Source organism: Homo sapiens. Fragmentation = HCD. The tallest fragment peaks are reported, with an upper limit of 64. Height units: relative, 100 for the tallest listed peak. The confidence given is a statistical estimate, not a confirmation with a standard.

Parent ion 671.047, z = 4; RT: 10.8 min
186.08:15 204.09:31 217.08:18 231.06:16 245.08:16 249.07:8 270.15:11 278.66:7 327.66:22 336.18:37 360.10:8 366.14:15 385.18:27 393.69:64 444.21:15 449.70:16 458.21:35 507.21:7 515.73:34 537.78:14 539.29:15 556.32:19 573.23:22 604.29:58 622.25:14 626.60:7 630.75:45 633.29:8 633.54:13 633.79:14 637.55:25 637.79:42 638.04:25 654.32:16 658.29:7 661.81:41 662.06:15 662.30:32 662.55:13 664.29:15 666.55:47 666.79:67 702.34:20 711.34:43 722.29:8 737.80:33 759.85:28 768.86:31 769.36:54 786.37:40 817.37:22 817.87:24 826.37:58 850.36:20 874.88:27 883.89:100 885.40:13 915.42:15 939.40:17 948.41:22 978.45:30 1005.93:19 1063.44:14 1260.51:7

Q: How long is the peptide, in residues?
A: Length: 23 residues.

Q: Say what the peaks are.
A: y2 249.07, y6 722.29, y7 850.36, y8 978.45, y10^2+ 604.29, y11^2+ 661.81, y12^2+ 711.34, y13^2+ 768.86, y14^2+ 826.37, y15^2+ 883.89, y16^2+ 948.41, y17^2+ 1005.93, y18^2+ 1063.44, b5 556.32, b5^2+ 278.66, b6^2+ 336.18, b7 786.37, b7^2+ 393.69, b8 915.42, b8^2+ 458.21, b9^2+ 515.73, b10^2+ 573.23, b11 1260.51, b11^2+ 630.75, b13^2+ 737.80, y2-H2O 231.06, y3-H2O 360.10, y12-H2O^2+ 702.34, y13-H2O^2+ 759.85, y14-H2O^2+ 817.37, y14-NH3^2+ 817.87, y15-H2O^2+ 874.88, y16-H2O^2+ 939.40, b5-NH3 539.29, b5-NH3^2+ 270.15, b6-NH3 654.32, b6-NH3^2+ 327.66, b7-NH3 769.36, b7-NH3^2+ 385.18, b8-NH3^2+ 449.70, b9-NH3^2+ 507.21, b11-NH3^2+ 622.25, prec-H2O^4+ 666.55, prec-NH3^4+ 666.79, internal-DT 217.08, internal-ED 245.08

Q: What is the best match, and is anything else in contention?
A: KRAAEDDEDDDVDTKKQKTDEDD
P(correct): 99%